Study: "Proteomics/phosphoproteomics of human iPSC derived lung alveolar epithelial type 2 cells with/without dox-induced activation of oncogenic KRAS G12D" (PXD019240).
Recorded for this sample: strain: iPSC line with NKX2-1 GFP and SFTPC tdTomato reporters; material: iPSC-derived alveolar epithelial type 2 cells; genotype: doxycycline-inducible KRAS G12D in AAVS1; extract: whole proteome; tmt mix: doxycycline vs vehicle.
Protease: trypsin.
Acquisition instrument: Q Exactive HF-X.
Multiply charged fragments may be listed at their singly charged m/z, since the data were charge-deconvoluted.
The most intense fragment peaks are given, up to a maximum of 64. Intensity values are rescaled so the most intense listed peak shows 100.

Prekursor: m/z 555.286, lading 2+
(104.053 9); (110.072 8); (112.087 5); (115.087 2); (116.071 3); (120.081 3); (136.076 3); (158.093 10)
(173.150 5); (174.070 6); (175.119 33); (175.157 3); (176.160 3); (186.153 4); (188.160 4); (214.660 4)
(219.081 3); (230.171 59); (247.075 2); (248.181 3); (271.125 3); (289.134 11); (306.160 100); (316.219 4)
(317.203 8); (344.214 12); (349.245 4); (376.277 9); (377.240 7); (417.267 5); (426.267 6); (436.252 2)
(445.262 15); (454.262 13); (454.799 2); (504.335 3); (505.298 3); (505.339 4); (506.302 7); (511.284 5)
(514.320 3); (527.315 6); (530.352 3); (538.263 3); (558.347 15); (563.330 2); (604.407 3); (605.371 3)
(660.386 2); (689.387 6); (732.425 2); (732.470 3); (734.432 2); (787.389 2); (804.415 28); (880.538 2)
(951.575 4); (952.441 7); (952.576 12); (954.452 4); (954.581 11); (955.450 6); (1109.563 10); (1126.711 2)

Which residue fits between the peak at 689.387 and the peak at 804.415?
Gap 115.028: aspartate (D), residue mass 115.027.

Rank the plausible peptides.
(tmt)-NTLMDMR
ID confidence: probable, 95%

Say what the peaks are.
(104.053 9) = imm(M); (110.072 8) = ?; (112.087 5) = imm(R-NH3); (115.087 2) = ?; (116.071 3) = ?; (120.081 3) = ?; (136.076 3) = ?; (158.093 10) = y1-NH3+
(173.150 5) = ?; (174.070 6) = ?; (175.119 33) = y1+; (175.157 3) = ?; (176.160 3) = ?; (186.153 4) = ?; (188.160 4) = ?; (214.660 4) = ?
(219.081 3) = int. MD-CO; (230.171 59) = tag ion; (247.075 2) = int. MD; (248.181 3) = ?; (271.125 3) = ?; (289.134 11) = y2-NH3+; (306.160 100) = y2+; (316.219 4) = a1+
(317.203 8) = ?; (344.214 12) = b1+; (349.245 4) = ?; (376.277 9) = ?; (377.240 7) = ?; (417.267 5) = a2+; (426.267 6) = ?; (436.252 2) = ?
(445.262 15) = b2+; (454.262 13) = ?; (454.799 2) = ?; (504.335 3) = ?; (505.298 3) = ?; (505.339 4) = ?; (506.302 7) = ?; (511.284 5) = ?
(514.320 3) = ?; (527.315 6) = ?; (530.352 3) = a3+; (538.263 3) = ?; (558.347 15) = b3+; (563.330 2) = ?; (604.407 3) = ?; (605.371 3) = ?
(660.386 2) = ?; (689.387 6) = b4+; (732.425 2) = ?; (732.470 3) = ?; (734.432 2) = ?; (787.389 2) = b5-NH3+; (804.415 28) = b5+; (880.538 2) = ?
(951.575 4) = ?; (952.441 7) = ?; (952.576 12) = ?; (954.452 4) = ?; (954.581 11) = ?; (955.450 6) = ?; (1109.563 10) = precursor+; (1126.711 2) = ?

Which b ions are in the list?
b1, b2, b3, b4 and b5.

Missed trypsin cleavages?
None were missed.

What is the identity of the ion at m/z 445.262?
m/z 445.262 corresponds to b2+, i.e. the first 2 residues (NT), charge 1+.

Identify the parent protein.
Pre-mRNA-processing factor 6 (PRPF6, O94906), residues 248 to 254.